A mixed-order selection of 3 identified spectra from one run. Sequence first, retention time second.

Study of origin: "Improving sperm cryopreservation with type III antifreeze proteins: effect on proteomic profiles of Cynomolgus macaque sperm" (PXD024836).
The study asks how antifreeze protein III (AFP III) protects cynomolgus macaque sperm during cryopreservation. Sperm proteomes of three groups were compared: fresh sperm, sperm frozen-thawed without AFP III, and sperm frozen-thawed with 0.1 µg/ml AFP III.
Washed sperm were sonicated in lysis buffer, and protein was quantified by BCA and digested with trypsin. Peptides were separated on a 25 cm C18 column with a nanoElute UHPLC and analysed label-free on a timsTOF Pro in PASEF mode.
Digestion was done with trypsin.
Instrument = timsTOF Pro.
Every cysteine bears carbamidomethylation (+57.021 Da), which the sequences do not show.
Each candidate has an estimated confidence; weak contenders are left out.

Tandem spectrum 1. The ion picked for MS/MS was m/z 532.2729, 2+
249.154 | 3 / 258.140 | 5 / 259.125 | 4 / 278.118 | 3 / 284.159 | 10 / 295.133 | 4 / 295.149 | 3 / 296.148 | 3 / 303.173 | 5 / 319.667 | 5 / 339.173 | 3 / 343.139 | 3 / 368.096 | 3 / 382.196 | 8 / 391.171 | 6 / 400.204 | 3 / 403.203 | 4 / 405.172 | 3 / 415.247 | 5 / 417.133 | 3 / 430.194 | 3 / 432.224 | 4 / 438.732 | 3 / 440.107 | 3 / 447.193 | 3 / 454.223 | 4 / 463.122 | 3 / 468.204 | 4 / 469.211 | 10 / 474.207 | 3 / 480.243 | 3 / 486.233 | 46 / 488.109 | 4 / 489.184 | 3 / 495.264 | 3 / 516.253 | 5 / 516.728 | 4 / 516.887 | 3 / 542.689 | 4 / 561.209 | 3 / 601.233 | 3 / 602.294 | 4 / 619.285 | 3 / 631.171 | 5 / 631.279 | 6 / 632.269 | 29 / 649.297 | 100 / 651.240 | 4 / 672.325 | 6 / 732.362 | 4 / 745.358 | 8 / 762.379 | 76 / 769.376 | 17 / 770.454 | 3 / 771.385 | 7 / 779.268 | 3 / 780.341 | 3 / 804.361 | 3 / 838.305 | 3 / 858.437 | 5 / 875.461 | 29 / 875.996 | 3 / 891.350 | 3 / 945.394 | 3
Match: STLLYSSHR (high, 99%)
Interpreted peaks: y4 486.233, y5 +Y 649.297, y6 +L 762.379, y7 +L 875.461, b4 415.247, y2-NH3 295.149, y4-NH3 469.211, y5-H2O 631.279, y5-NH3 632.269, y6-NH3 745.358, y7-NH3 858.437, y8-NH3^2+ 480.243, b3-H2O 284.159
RT (min): 14.0

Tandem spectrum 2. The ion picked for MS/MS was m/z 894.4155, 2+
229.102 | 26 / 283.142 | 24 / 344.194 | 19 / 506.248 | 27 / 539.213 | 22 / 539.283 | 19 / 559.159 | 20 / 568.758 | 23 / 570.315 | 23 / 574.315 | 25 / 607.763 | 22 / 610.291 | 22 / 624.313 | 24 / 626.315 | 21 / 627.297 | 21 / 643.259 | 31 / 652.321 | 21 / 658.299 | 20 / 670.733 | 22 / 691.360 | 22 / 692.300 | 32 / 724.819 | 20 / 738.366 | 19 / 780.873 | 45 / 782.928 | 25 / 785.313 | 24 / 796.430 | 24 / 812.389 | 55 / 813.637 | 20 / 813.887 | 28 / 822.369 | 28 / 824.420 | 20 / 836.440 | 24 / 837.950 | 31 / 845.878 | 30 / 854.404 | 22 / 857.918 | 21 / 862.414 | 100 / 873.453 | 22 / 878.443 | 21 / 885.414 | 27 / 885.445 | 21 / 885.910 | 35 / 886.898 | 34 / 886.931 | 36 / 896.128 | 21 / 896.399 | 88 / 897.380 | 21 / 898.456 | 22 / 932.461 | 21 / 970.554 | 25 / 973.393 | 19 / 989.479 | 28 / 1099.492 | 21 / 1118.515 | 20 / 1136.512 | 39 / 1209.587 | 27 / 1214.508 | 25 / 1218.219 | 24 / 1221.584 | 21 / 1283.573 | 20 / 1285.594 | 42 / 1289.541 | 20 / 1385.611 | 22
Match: PMLYFM(+15.99)GDKDGQLEK (high, 98%)
Interpreted peaks: y5 574.315, y8 +DKD 932.461, y9 +G 989.479, y10 +M(+15.99) 1136.512, y10^2+ 568.758, y11 +F 1283.573, y14^2+ +MLY 845.878, b2 +PM 229.102, b5 +LYF 652.321, b9 1099.492, b10 +D 1214.508, b10^2+ 607.763, y10-H2O 1118.515, y14-CH4SO^2+ 813.887, a5 624.313, precursor-CH4SO^2+ 862.414, precursor-H2O^2+ 885.414, precursor-NH3^2+ 885.910
RT (min): 40.0

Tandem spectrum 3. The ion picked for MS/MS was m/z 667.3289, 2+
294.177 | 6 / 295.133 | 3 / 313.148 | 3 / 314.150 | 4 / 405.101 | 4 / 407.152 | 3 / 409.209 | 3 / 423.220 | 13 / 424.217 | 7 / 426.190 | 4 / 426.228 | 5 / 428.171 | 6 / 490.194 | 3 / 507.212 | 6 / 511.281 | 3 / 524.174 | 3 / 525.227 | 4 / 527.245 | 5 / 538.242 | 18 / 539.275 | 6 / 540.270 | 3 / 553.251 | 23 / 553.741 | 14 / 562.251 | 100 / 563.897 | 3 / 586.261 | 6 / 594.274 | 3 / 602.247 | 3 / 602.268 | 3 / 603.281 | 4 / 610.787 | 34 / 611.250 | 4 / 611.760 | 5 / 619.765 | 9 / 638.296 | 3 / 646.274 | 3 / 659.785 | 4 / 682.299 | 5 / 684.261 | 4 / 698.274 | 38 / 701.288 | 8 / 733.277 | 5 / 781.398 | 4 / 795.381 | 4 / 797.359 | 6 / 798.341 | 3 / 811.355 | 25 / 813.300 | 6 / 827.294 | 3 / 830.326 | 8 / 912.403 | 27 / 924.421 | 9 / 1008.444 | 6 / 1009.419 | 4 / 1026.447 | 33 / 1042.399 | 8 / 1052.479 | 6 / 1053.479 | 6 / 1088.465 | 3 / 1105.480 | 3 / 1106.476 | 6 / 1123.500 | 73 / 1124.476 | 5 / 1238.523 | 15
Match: LPAQELEEYNK (high, 99%)
Interpreted peaks: y3 +YNK 424.217, y4 +E 553.251, y5 +E 682.299, y6 +L 795.381, y7 +E 924.421, y8 +Q 1052.479, y9 +A 1123.500, y10^2+ +P 610.787, b5 539.275, b7 +LE 781.398, y9-NH3 1106.476, y9-NH3^2+ 553.741, y10-NH3^2+ 602.268, a5 511.281, y8 13C 1053.479
RT (min): 30.5